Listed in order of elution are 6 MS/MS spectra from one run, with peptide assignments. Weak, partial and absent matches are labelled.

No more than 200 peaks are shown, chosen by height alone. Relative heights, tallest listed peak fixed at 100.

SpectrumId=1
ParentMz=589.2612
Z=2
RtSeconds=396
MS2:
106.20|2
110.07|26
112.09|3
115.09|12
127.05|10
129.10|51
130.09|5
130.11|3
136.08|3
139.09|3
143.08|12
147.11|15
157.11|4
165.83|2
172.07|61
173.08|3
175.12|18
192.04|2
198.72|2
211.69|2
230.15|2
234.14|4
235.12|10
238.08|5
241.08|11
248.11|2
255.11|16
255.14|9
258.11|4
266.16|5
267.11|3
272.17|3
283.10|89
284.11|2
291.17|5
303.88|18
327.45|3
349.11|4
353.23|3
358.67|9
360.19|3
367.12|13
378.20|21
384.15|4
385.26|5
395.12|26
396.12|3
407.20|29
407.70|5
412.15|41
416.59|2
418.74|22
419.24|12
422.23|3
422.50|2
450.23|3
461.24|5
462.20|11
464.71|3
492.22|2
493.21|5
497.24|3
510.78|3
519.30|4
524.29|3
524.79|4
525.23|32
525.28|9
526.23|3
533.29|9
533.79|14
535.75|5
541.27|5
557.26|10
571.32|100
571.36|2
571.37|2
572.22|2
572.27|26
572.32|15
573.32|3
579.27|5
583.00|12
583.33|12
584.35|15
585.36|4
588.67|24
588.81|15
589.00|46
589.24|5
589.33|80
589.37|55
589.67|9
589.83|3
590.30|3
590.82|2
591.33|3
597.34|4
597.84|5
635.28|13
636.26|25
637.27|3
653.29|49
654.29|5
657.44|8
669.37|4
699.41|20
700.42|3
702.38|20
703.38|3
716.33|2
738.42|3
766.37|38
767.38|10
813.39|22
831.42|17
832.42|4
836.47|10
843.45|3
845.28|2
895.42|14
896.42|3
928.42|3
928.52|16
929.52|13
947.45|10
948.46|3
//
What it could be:
1. NGQ[Ammonia-loss]EIQM[Oxidation]SGSK (70%)
Peak assignments: 283.10 b3, 172.07 b2, 129.10 y1-H2O, 653.29 b6, 412.15 b4, 766.37 y7, 525.23 b5, 395.12 b4-NH3, 636.26 b6-NH3, 378.20 y4, 702.38 y7-CH4SO, 831.42 y8-CH4SO, 255.11 a3, 147.11 y1, 895.42 y8, 635.28 b6-H2O, 557.26 parent-CH4SO^2, 767.38 y7 iso1, 654.29 b6 iso1, 130.09 y1-NH3, 291.17 y3, 461.24 y5-CH4SO, 384.15 a4, 234.14 y2, 832.42 y8-CH4SO iso1, 703.38 y7-CH4SO iso1, 130.11 y1-H2O iso1, 526.23 b5 iso1, 896.42 y8 iso1, 396.12 b4-NH3 iso1, 637.27 b6-NH3 iso1, 497.24 a5, 360.19 y4-H2O, 173.08 b2 iso1, 284.11 b3 iso1

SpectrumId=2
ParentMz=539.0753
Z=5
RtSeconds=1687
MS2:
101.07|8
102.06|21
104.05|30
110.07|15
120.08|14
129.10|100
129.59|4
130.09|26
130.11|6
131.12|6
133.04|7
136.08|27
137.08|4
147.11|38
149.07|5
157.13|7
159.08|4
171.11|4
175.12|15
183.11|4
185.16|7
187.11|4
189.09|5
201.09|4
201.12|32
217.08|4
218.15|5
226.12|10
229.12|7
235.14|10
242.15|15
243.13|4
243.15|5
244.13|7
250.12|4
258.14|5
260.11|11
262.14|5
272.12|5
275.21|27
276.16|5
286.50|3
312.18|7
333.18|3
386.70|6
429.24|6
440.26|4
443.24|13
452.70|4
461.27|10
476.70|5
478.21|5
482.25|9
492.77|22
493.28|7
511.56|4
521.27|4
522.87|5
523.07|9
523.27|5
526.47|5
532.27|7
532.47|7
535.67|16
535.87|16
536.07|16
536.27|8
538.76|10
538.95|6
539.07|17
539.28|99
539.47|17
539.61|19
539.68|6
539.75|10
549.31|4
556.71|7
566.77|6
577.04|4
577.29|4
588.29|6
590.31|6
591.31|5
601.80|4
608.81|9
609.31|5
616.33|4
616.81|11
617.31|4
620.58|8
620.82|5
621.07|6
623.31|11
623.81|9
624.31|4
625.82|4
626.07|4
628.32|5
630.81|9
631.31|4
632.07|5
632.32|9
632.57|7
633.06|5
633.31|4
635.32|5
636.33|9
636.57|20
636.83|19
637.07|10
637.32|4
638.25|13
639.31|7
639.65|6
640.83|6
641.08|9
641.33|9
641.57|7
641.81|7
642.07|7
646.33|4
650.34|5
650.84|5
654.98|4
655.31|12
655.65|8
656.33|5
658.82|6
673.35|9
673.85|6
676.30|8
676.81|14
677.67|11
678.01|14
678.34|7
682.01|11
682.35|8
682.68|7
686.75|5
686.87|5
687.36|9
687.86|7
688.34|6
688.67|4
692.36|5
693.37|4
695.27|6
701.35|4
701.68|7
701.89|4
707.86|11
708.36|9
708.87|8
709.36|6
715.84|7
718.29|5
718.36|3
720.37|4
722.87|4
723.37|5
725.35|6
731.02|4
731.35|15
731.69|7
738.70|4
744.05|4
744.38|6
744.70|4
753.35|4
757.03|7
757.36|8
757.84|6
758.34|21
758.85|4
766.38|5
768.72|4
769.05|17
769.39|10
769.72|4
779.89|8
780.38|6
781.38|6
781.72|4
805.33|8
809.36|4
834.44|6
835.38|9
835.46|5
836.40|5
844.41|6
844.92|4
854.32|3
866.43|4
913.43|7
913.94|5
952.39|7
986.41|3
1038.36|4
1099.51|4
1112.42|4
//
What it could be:
1. TVSHLYQESISKQQPHISNEAHR via the M+2 peak (35%)
Peak assignments: 201.12 b2, 136.08 Imm-Y, 102.06 Imm-E, 175.12 y1, 110.07 Imm-H, 623.31 b11^2, 623.81 b11^2 iso1, 687.36 b12^2, 101.07 Imm-Q, 312.18 y2, 687.86 b12^2 iso1, 658.82 y11^2, 723.37 y12^2 iso1, 766.38 y13^2, 183.11 b2-H2O, 624.31 b11^2 iso2, 722.87 y12^2, 137.08 Imm-Y iso1

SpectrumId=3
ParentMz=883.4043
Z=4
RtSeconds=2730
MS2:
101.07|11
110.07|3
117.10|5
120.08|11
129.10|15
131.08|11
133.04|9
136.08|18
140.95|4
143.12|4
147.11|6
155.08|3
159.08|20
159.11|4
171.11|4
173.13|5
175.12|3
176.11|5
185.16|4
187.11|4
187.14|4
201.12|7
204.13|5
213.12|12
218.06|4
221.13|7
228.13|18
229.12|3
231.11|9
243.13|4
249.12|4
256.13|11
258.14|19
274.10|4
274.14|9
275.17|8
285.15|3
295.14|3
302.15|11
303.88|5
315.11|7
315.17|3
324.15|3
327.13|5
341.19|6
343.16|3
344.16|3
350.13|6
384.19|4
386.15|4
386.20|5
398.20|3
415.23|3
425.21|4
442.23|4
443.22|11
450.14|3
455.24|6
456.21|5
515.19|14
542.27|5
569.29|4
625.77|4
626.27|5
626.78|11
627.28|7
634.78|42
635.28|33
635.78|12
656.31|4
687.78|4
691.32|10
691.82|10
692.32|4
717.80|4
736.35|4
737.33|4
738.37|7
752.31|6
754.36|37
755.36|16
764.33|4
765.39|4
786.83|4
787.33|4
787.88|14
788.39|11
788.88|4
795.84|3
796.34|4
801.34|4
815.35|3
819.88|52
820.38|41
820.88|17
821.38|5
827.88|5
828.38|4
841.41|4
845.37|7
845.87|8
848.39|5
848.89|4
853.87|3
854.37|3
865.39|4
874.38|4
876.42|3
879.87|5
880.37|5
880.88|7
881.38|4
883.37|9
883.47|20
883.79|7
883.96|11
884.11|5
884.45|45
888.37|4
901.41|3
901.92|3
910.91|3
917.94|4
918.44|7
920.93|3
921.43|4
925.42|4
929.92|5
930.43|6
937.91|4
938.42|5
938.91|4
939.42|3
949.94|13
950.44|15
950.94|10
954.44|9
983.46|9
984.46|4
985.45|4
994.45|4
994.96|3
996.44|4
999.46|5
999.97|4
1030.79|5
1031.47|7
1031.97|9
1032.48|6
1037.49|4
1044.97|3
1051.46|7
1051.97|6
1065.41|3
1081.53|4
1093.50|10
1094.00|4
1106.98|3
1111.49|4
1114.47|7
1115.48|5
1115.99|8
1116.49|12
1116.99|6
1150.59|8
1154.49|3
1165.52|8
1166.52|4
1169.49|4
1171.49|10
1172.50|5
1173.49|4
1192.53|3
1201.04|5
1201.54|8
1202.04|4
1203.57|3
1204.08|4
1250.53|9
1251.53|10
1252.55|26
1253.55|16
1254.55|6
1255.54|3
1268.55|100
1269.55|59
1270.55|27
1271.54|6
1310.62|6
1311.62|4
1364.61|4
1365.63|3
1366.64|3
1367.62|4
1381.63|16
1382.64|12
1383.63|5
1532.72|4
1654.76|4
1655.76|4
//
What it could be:
1. SAVQGPPERDLC[Carbamidomethyl]GC[Carbamidomethyl]YSVSSVLPGC[Carbamidomethyl]AEPW[Oxidation]NHGK (65%)
2. SAVQGPPERDLC[Carbamidomethyl]GC[Carbamidomethyl]YSVSSVLPGC[Carbamidomethyl]AEP[Oxidation]WNHGK (10%)
Peak assignments, taking the likeliest candidate: 1268.55 y11, 1269.55 y11 iso1, 634.78 y11^2, 754.36 y6, 635.28 y11^2 iso1, 1270.55 y11 iso2, 159.08 b2, 258.14 b3, 136.08 Imm-Y, 228.13 internal VQ, 1381.63 y12, 755.36 y6 iso1, 129.10 y1-H2O, 515.19 internal PGC[Carbamidomethyl]AE, 635.78 y11^2 iso2, 1382.64 y12 iso1, 256.13 internal SVS-H2O, 101.07 Imm-Q, 443.22 b5, 131.08 a2, 691.32 y12^2, 1251.53 y11-H2O iso1, 691.82 y12^2 iso1, 1171.49 y10, 274.14 internal SVS, 954.44 y8, 1250.53 y11-H2O, 133.04 Imm-C(cam), 845.87 b15^2, 1150.59 b11, 201.12 internal DL-CO, 315.11 internal PGC[Carbamidomethyl], 880.88 b16-NH3^2, 1114.47 y9, 1310.62 b12, 455.24 y4, 341.19 y3, 147.11 y1, 626.27 y11-NH3^2, 386.20 b4, 1172.50 y10 iso1, 1383.63 y12 iso2, 204.13 y2, 827.88 y15^2, 1115.48 y9 iso1, 929.92 b17-H2O^2, 171.11 internal AV, 692.32 y12^2 iso2, 143.12 internal AV-CO, 1367.62 b13, 737.33 y6-NH3, 187.11 y2-NH3, 828.38 y15^2 iso1, 1037.49 b10, 1654.76 y15, 865.39 y7-H2O, 921.43 y17^2 iso1, 881.38 b16-NH3^2 iso1, 425.21 b5-H2O, 386.15 internal PGC[Carbamidomethyl]A, 218.06 internal C[Carbamidomethyl]G, 764.33 b14^2, 1364.61 y12-NH3, 625.77 y11-H2O^2, 1655.76 y15 iso1, 1173.49 y10 iso2, 1311.62 b12 iso1, 1365.63 y12-NH3 iso1, 285.15 internal VQG, 155.08 internal GP, 415.23 a5, 324.15 internal PPE, 229.12 internal DL, 110.07 Imm-H, 1366.64 y12-NH3 iso2, 920.93 y17^2, 295.14 y7^3

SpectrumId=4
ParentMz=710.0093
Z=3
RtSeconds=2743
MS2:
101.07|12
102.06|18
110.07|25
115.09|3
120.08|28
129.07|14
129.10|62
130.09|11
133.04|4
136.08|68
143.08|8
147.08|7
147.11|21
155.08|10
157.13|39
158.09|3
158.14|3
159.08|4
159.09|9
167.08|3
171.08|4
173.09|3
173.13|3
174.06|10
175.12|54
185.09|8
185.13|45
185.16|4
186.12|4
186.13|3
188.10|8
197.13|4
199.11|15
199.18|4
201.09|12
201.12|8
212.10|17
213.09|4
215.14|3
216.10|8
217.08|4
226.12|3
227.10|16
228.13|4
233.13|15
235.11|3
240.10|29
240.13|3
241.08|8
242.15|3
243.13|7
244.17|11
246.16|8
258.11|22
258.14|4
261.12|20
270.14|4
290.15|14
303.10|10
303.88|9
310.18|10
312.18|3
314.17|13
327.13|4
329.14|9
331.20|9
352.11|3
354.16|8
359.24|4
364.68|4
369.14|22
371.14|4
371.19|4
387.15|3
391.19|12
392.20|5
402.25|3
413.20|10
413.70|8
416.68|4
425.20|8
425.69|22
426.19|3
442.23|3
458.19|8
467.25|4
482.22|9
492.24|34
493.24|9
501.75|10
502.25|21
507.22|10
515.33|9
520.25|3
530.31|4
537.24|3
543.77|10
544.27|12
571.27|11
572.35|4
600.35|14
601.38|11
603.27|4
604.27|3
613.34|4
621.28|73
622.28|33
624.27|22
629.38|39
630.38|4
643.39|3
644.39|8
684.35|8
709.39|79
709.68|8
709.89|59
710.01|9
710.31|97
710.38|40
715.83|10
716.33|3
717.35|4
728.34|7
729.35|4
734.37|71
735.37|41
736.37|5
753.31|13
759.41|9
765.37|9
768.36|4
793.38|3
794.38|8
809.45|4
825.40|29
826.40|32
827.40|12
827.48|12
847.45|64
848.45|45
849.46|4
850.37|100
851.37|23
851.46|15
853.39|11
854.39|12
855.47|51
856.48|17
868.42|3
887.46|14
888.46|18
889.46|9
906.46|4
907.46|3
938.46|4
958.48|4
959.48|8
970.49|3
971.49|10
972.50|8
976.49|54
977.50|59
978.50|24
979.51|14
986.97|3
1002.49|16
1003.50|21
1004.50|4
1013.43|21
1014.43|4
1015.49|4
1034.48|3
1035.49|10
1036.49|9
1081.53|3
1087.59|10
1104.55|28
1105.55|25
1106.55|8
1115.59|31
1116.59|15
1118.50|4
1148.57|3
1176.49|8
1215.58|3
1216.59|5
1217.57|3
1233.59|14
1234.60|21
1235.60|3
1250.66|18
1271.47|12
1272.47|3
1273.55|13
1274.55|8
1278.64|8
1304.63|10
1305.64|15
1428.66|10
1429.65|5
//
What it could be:
1. RLPYVPEPYYPESGW[Trp->Kynurenin]DR (85%)
Chemical formula: C99H138N24O29 | Backbone bonds with an ion: 11 of 16 | From protein: Complex I assembly factor TIMMDC1, mitochondrial (TIMMDC1, Q9NPL8) | Order not fixed by the main ion series: R1-Y4, P6-E7, G14-W15
Peak assignments: 850.37 y7, 136.08 Imm-Y, 175.12 y1, 855.47 b7, 629.38 b5, 1115.59 b9, 851.37 y7 iso1, 425.69 y7^2, 624.27 y5, 1013.43 y8, 102.06 Imm-E, 1250.66 a10, 856.48 b7 iso1, 1116.59 b9 iso1, 290.15 y2, 1273.55 y10, 753.31 y6, 827.48 a7, 601.38 a5, 1087.59 a9, 507.22 y8^2, 159.09 Imm-W, 710.01 parent^3, 1274.55 y10 iso1, 1278.64 b10, 1176.49 y9, 1014.43 y8 iso1, 530.31 b4, 630.38 b5 iso1, 416.68 y7-H2O^2, 537.24 y4, 158.09 y1-NH3, 426.19 y7^2 iso1

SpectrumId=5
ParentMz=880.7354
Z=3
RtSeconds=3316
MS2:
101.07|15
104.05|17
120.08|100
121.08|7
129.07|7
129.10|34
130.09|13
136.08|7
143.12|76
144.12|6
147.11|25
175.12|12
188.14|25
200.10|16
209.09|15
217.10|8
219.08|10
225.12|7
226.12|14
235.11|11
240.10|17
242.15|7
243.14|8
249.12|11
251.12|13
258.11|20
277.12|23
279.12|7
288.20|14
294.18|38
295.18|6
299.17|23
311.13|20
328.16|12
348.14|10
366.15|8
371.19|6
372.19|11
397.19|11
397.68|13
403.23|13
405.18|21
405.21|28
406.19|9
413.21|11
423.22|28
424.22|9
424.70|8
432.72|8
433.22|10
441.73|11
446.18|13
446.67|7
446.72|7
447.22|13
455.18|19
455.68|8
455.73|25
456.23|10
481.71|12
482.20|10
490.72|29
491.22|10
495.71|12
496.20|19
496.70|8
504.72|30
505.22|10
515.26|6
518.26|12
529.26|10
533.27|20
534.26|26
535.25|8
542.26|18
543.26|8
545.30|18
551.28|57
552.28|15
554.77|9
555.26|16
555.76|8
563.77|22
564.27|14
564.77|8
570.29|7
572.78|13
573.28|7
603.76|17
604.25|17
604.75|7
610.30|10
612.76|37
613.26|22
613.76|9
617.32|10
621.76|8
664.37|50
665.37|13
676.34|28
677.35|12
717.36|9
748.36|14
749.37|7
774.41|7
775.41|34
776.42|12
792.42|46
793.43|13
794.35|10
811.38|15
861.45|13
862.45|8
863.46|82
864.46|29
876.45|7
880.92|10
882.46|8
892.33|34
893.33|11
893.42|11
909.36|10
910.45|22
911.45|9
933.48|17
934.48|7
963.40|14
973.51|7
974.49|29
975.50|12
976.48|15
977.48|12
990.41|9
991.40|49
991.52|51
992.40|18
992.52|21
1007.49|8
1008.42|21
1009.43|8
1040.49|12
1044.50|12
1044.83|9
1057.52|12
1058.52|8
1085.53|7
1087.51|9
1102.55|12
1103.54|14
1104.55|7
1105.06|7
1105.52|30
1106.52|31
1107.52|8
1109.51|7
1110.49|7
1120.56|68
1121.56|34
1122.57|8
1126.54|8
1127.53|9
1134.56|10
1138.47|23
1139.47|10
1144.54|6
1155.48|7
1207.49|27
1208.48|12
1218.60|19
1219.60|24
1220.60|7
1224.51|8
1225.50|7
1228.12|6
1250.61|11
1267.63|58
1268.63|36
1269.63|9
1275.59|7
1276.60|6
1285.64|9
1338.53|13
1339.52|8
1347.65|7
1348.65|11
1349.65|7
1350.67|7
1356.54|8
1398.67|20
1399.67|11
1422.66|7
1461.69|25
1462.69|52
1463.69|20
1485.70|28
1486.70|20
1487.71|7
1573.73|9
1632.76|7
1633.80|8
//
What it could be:
1. QAQRGS[Phospho]SNVFSMFEQAQIQEFK (75%)
2. QAQRGSS[Phospho]NVFSMFEQAQIQEFK (20%)
From protein: Myosin regulatory light chain 2, atrial isoform (MYL7, Q01449)
Peak assignments, taking the likeliest candidate: 120.08 Imm-F, 863.46 y7, 1120.56 y9, 1267.63 y10, 551.28 y4, 991.52 y8, 664.37 y5, 991.40 b9-NH3, 792.42 y6, 294.18 y2, 612.76 b11-H2O^2, 1268.63 y10 iso1, 129.10 y1-H2O, 1121.56 y9 iso1, 892.33 b8-NH3, 504.72 b9^2, 974.49 y8-NH3, 864.46 y7 iso1, 1485.70 y12, 405.21 y3-H2O, 423.22 y3, 534.26 y4-NH3, 455.73 b9-H3PO4^2, 147.11 y1, 277.12 internal FE, 1138.47 b10-NH3, 910.45 b9-H3PO4, 613.26 b11-H2O^2 iso1, 992.52 y8 iso1, 405.18 internal FEQ, 1008.42 b9, 258.11 internal EQ, 533.27 y4-H2O, 1398.67 y11, 311.13 b3-NH3, 1486.70 y12 iso1, 455.18 b8^2, 496.20 b9-NH3^2, 992.40 b9-NH3 iso1, 240.10 internal EQ-H2O, 104.05 Imm-M, 200.10 b2, 811.38 b8-H3PO4, 101.07 a1, 552.28 y4 iso1, 1103.54 y9-NH3, 130.09 y1-NH3, 446.18 b8-H2O^2, 251.12 internal MF-CO, 665.37 y5 iso1, 572.78 b11-H3PO4^2, 793.43 y6 iso1, 975.50 y8-NH3 iso1, 328.16 b3, 1057.52 b10-H3PO4, 518.26 internal IQEF, 495.71 b9-H2O^2, 1102.55 y9-H2O, 235.11 internal FS, 1250.61 y10-NH3, 1399.67 y11 iso1, 893.33 b8-NH3 iso1, 249.12 internal FE-CO, 456.23 b9-H3PO4^2 iso1, 505.22 b9^2 iso1, 909.36 b8, 219.08 internal SM, 1139.47 b10-NH3 iso1, 610.30 b6-H3PO4, 348.14 internal FSM-H2O, 529.26 b10-H3PO4^2, 990.41 b9-H2O, 1269.63 y10 iso2, 406.19 y3-NH3, 911.45 b9-H3PO4 iso1, 613.76 b11-H2O^2 iso2, 621.76 b11^2, 1356.54 b12-NH3, 1009.43 b9 iso1, 1224.51 b11-H2O, 1122.57 y9 iso2, 217.10 internal FS-H2O, 496.70 b9-NH3^2 iso1, 455.68 b8^2 iso1, 366.15 internal FSM, 535.25 y4-NH3 iso1, 446.67 b8-H2O^2 iso1, 973.51 y8-H2O, 1275.59 b12-H3PO4, 1487.71 y12 iso2, 774.41 y6-H2O, 279.12 internal MF, 242.15 internal QI, 1632.76 y13, 573.28 b11-H3PO4^2 iso1, 1104.55 y9-NH3 iso1, 1422.66 b13-H3PO4, 1225.50 b11-NH3, 121.08 Imm-F iso1, 1144.54 b11-H3PO4, 371.19 internal IQE, 295.18 y2 iso1, 1276.60 b12-H3PO4 iso1

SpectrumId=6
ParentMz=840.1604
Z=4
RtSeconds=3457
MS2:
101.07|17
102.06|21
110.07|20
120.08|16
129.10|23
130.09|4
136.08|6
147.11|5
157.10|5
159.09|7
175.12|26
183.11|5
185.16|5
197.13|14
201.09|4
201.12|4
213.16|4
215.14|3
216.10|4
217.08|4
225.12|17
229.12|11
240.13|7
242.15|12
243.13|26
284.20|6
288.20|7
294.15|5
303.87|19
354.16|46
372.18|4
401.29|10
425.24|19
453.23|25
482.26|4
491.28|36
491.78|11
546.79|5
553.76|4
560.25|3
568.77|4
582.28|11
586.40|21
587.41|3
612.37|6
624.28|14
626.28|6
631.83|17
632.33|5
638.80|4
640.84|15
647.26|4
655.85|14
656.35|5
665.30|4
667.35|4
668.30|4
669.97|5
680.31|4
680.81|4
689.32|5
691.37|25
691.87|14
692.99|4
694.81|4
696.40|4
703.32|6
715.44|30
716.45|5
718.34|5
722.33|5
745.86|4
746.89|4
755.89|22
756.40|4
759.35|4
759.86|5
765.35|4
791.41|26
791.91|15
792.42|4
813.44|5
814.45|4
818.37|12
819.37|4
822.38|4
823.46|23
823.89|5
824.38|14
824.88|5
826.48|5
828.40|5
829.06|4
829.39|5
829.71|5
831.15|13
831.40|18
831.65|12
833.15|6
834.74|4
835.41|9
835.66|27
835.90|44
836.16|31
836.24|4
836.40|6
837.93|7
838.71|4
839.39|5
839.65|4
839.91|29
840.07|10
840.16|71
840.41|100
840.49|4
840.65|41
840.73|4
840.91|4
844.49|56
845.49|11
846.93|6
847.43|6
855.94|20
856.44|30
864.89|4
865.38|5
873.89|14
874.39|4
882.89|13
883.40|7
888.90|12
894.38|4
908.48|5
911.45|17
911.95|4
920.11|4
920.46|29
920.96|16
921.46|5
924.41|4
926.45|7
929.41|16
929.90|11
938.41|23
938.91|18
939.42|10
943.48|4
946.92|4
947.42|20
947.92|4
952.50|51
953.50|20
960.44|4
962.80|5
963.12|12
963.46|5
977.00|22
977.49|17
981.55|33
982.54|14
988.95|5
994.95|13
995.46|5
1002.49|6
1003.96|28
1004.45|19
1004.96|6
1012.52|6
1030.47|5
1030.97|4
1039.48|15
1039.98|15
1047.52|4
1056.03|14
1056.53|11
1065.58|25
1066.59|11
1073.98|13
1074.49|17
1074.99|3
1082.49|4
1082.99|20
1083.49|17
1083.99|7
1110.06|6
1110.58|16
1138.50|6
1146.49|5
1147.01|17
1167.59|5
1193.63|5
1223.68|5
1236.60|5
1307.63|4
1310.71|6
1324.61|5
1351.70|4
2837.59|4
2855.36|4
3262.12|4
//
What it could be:
1. QVEQEKC[Trioxidation]ELQAALEEAEASLEHEEGKILR (40%)
2. QVEQEKC[Trioxidation]EIQAALEEAEASLEHEEGKILR (40%)
Peak assignments, taking the likeliest candidate: 840.41 parent^4 iso1, 840.16 parent^4, 844.49 y7, 354.16 internal LEE-H2O, 835.90 parent-NH3^4, 840.65 parent^4 iso2, 491.28 y8^2, 981.55 y8, 836.16 parent-NH3^4 iso1, 856.44 y15^2 iso1, 715.44 y6, 920.46 y16^2, 835.66 parent-H2O^4, 791.41 y14^2, 175.12 y1, 691.37 y12^2, 755.89 y13^2, 977.00 y17^2, 586.40 y5, 102.06 Imm-E, 855.94 y15^2, 110.07 Imm-H, 101.07 a1, 911.45 y16-H2O^2, 1110.58 y9, 920.96 y16^2 iso1, 791.91 y14^2 iso1, 691.87 y12^2 iso1, 824.38 b14^2, 655.85 y11^2, 888.90 b15^2, 491.78 y8^2 iso1, 845.49 y7 iso1, 401.29 y3, 288.20 y2, 847.43 y15-H2O^2 iso1, 846.93 y15-H2O^2, 836.40 parent-NH3^4 iso2, 703.32 b12^2, 1012.52 y18^2, 1310.71 y11, 759.86 b13^2, 921.46 y16^2 iso2, 824.88 b14^2 iso1, 826.48 y7-H2O, 656.35 y11^2 iso1, 716.45 y6 iso1, 546.79 y9-H2O^2, 1223.68 y10, 988.95 b17^2, 792.42 y14^2 iso2, 694.81 b12-NH3^2, 756.40 y13^2 iso1, 924.41 b16^2, 746.89 y13-H2O^2, 372.18 internal LEE, 911.95 y16-H2O^2 iso1, 2855.36 y25-H2O, 587.41 y5 iso1

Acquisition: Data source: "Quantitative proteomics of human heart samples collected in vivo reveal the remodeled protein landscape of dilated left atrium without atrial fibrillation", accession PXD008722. The material is from Homo sapiens. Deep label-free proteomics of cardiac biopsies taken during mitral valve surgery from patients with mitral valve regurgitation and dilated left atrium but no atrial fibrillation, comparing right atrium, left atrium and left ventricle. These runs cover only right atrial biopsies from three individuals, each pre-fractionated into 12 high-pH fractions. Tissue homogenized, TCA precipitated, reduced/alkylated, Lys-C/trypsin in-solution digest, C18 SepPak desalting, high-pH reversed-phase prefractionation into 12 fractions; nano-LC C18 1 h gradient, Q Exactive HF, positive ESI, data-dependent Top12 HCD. Recorded for this sample: material: right atrium biopsy; clinical group: mitral valve regurgitation; fraction: 10. The digesting enzyme was trypsin. Fragmentation | HCD.